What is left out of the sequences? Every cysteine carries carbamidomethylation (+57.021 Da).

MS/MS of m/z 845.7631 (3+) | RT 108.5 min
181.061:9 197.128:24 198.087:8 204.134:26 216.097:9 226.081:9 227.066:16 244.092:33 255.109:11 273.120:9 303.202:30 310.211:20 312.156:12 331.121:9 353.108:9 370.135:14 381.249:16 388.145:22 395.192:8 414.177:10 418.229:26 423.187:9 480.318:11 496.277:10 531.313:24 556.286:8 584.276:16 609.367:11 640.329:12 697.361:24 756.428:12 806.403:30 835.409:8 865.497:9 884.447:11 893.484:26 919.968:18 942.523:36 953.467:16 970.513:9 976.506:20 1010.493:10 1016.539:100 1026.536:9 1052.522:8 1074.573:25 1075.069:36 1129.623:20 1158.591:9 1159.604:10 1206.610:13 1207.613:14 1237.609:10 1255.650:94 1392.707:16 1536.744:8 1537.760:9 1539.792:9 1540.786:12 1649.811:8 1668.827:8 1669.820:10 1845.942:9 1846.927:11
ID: GSQDPVLAVEFHPSEPNSIIDVGK
Match probability: 99%
Modifications: none; Molecular formula: C112H175N29O38; Precursor mass error: +0.9 ppm; Intensity explained: 57%; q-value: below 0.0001; Protein match: EML1_2 (MEDL_64875, A0A8S3VAL6); Location: 103-126; Measured neutral mass: 2534.267 Da; Order not fixed by the main ion series: G1-Q3, P5-V6, S14-E15, P16-I19, G23-K24
What each peak is: int PV 197.128, int SQ-H2O 198.087, y2 204.134, int SQ 216.097, int QD 244.092, b3-H2O 255.109, b3 273.120, y3 303.202, int PVL 310.211, int DPV 312.156, b4-H2O 370.135, int PVLA 381.249, b4 388.145, int EFH 414.177, y4 418.229, int PVLAV 480.318, y5 531.313, int PNSIID 640.329, y16 2+ 884.447, y17 2+ 919.968, y9 942.523, y18 2+ 976.506, y20 2+ 1074.573, y20 2+ iso1 1075.069, y11 1158.591, y11 iso1 1159.604, y12 1255.650, y13 1392.707, y14 1539.792, y14 iso1 1540.786, y15 1668.827, y15 iso1 1669.820

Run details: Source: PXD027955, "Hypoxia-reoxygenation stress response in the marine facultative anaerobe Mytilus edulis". Sample origin: Mytilus edulis. Conditions of this sample: material: digestive gland mitochondria; extract: phosphoprotein enrichment; treatment: hypoxia-reoxygenation (10 min anoxia, 15 min reoxygenation). The protease used was trypsin. Recorded on Q Exactive.